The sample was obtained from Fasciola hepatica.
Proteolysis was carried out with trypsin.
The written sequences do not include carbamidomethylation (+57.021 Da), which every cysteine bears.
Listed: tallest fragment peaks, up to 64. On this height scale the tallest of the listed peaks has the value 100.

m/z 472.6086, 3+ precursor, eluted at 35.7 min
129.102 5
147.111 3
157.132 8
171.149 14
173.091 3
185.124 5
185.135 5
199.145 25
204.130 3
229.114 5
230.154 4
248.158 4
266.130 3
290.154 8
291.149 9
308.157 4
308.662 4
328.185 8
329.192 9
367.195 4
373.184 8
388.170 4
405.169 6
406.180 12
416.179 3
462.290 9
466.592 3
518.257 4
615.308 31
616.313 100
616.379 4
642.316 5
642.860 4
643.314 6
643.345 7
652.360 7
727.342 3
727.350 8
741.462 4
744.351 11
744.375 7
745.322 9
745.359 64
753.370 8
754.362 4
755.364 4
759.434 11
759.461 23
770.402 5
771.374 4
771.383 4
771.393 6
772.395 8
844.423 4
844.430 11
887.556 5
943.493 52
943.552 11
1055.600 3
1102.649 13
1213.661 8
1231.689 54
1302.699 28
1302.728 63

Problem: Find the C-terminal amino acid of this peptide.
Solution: Lysine (K)

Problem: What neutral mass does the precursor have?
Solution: The expression (m/z − 1.00728) × 3 evaluates to 1414.804 Da.

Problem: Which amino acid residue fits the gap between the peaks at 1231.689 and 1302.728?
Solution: The match is alanine (A): gap 71.039, residue mass 71.037.

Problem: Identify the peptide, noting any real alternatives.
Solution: IAENTKPTVTITK
Reliability: almost certain, 99%

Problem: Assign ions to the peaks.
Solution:
y12	1302.728
y11	1231.689
y7	759.461
y10	1102.649
y4	462.290
a2	157.132
y8	887.556
y1-18	129.102
y12-18^2	642.860
y2	248.158
y1	147.111
int(AENT)	416.179
Probably mixed in: VVEPIDDR (2+), giving b2 199.145, b3 328.185, y3 405.169, y4 518.257, y5 615.308, y6 744.351